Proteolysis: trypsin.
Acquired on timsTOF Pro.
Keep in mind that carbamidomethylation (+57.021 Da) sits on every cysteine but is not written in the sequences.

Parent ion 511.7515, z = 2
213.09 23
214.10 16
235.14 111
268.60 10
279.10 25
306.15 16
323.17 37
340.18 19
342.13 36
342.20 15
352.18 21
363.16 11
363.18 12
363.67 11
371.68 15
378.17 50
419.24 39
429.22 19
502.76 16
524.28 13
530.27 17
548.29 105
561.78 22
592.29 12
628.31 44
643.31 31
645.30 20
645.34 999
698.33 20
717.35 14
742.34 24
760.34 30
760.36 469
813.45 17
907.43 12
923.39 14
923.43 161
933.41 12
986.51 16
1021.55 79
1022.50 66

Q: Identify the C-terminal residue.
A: Arginine, written R.

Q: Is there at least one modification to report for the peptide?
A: No, there is none to report.

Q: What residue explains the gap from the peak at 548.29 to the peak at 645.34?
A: The distance between the peaks is 97.05, which fits the residue mass of proline (P), 97.05.

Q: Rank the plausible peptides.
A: VYDPEIMR [confident]

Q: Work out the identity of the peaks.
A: 645.34 is y5; 760.36 is y6; 923.43 is y7; 235.14 is a2; 548.29 is y4; 378.17 is b3; 628.31 is y5-NH3; 419.24 is y3; 323.17 is y5(2+); 342.13 is DPE internal; 213.09 is DP internal; 530.27 is y4-H2O; 306.15 is y2; 371.68 is y6-H2O(2+); 717.35 is b6

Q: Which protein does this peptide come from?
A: Valine amino-acid permease (BAP3, P41815), residues 573 to 580.